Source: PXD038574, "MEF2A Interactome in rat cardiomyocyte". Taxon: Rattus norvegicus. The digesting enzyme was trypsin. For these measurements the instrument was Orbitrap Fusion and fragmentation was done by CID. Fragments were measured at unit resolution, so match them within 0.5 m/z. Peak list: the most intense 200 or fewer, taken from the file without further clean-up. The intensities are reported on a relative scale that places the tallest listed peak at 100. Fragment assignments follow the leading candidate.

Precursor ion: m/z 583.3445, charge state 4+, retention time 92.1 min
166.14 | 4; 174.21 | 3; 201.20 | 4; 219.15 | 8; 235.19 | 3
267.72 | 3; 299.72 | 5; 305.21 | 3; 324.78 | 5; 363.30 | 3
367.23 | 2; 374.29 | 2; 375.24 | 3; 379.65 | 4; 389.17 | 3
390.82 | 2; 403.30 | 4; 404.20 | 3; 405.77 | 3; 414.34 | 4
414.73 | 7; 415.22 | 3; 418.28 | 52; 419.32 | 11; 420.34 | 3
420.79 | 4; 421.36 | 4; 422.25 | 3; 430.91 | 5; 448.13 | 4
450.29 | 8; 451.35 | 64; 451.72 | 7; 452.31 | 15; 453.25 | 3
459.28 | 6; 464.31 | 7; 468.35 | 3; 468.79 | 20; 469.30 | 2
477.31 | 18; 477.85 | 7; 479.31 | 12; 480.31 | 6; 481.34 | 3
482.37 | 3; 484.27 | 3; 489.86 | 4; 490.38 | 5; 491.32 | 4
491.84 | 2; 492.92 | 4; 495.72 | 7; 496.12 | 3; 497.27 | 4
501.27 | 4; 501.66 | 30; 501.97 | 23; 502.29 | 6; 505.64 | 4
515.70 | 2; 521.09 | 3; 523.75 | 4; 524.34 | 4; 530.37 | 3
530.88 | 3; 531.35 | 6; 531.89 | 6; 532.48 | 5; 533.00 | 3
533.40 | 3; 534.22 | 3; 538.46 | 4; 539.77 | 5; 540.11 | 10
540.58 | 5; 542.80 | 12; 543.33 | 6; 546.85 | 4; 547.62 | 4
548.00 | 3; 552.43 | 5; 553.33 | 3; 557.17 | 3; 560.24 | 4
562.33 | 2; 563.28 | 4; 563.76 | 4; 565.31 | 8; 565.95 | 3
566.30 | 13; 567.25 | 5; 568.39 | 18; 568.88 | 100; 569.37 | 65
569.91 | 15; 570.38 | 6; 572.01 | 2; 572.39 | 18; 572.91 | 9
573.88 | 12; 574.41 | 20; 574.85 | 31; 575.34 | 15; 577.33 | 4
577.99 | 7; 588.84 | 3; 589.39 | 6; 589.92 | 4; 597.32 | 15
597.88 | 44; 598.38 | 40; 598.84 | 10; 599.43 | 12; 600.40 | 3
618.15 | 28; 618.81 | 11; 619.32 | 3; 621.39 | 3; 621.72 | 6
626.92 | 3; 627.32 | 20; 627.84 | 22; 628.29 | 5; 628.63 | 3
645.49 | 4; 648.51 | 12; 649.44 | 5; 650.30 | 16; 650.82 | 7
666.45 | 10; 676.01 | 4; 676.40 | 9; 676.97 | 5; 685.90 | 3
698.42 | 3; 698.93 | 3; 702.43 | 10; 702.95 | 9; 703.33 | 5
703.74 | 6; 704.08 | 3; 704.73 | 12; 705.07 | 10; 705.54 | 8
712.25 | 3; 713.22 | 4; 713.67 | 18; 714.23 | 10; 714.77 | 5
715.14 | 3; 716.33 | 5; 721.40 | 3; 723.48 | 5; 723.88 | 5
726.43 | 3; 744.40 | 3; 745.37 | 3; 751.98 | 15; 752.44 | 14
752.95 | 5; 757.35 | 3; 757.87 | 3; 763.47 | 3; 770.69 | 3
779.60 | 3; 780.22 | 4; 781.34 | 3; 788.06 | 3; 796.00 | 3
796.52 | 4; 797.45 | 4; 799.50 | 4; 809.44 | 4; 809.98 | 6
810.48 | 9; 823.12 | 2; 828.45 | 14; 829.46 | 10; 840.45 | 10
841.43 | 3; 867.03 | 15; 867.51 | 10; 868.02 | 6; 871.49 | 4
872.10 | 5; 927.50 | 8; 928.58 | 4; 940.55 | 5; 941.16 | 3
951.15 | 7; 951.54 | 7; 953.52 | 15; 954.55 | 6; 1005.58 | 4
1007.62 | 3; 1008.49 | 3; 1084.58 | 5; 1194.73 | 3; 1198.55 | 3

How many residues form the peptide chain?
13 amino acid residues.

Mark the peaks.
451.35 y1 +K[iTRAQ8plex]
598.38 y2 +F
713.67 y3 +D
828.45 y4 +D
927.50 y5 +V
1194.73 y8 +PGL
597.88 y8 2+
490.38 b2 +[iTRAQ8plex]-AN
568.88 b5 2+ +VDK[iTRAQ8plex]
702.43 b8 2+ +PGL
751.98 b9 2+ +V
867.03 b11 2+ +DD
810.48 y4-H2O
572.39 b3-NH3
676.40 a4
928.58 y5 isotope

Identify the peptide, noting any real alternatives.
[iTRAQ8plex]-ANVDK[iTRAQ8plex]PGLVDDFK[iTRAQ8plex] (prob. 99%)

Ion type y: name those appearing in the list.
y1, y2, y3, y4, y5 and y8.

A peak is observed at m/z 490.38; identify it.
m/z 490.38: b2, the first 2 residues (AN), charge 1+.

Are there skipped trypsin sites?
None were missed.